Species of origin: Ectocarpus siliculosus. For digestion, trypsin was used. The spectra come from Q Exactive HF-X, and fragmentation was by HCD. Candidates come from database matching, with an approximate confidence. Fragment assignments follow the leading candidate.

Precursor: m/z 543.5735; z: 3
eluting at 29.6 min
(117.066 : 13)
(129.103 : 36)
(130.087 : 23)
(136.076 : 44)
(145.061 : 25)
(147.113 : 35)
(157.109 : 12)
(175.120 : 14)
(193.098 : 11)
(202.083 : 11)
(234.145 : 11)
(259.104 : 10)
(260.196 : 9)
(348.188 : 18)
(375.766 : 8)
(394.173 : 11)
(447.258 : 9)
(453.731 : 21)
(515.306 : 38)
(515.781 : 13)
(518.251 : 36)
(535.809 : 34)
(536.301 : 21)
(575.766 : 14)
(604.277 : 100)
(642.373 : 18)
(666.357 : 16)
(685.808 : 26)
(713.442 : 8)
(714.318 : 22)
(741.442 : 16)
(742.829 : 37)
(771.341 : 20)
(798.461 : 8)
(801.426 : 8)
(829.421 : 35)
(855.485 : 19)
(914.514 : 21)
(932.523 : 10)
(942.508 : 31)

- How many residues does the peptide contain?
  Length: 17 residues.

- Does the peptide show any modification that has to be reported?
  No, none to report.

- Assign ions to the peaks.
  [(175.120, "y1"), (453.731, "y9(2+)"), (518.251, "y10(2+)"), (575.766, "y11(2+)"), (604.277, "y12(2+)"), (685.808, "y13(2+)"), (714.318, "y14(2+)"), (742.829, "y15(2+)"), (771.341, "y16(2+)"), (145.061, "b2"), (202.083, "b3"), (259.104, "b4"), (157.109, "y1-18"), (117.066, "a2"), (136.076, "Y immonium")]

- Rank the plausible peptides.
  #1 SGGGYGDEGFGAEGGRR (0.99)